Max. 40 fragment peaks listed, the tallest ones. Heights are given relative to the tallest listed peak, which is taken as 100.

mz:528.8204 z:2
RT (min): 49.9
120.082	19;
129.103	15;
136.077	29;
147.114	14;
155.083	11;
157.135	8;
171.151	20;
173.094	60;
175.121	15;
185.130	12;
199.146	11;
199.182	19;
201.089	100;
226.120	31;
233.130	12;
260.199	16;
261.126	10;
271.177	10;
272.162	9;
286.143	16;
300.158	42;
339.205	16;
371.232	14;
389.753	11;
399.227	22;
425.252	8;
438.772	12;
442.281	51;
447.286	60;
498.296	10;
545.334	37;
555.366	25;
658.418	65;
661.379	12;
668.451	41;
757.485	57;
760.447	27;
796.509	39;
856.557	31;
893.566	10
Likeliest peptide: AEVVLGN(+0.98)IIK
ID confidence: 0.90
PTMs: deamidation on N7; Theoretical neutral mass: 1055.6227 Da; Share of listed intensity explained: 52%; Bonds covered: 6 of 9; Protein match: Voltage-gated potassium channel subunit beta-2 (KCNAB2, Q13303); Residues: 95-104; Taxon: Homo sapiens
Ion assignments: [(129.103, "y1-H2O"), (147.114, "y1"), (171.151, "int VV-CO"), (173.094, "a2"), (199.146, "int VV"), (201.089, "b2"), (260.199, "y2"), (272.162, "a3"), (286.143, "int LGN(+0.98)"), (300.158, "b3"), (371.232, "a4"), (399.227, "b4"), (545.334, "y5"), (658.418, "y6"), (757.485, "y7"), (856.557, "y8")]

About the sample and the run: Organism of origin: Homo sapiens. enzyme=trypsin. Fragmentation by HCD.